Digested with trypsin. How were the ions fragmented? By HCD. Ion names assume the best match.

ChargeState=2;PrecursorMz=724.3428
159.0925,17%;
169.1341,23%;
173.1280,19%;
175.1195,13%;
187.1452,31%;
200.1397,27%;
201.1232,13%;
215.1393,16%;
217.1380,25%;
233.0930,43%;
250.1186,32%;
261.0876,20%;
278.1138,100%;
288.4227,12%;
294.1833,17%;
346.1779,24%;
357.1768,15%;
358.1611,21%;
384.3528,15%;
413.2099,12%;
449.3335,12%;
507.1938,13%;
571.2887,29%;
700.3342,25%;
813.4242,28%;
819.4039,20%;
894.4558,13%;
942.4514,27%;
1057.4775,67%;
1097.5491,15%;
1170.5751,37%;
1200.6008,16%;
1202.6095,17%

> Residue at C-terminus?
That is lysine (K).

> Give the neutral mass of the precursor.
Taking the proton mass 1.00728 off the m/z and then multiplying by 2 gives 1446.671 Da.

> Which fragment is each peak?
y2: 294.1833
y4: 571.2887
y5: 700.3342
y6: 813.4242
y7: 942.4514
y8: 1057.4775
y9: 1170.5751
b2: 278.1138
b2-NH3: 261.0876
a2: 250.1186
internal LEN: 357.1768
internal IDE: 358.1611

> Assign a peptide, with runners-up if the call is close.
YNIDELENYFK [99%]

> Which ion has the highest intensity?
mz=278.1138; ion=b2; description=the first 2 residues (YN), charge 1+

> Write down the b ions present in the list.
b2.

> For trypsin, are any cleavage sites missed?
Zero missed sites.

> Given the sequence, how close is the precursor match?
The error is +3.0 ppm relative to the theoretical m/z of 724.3406.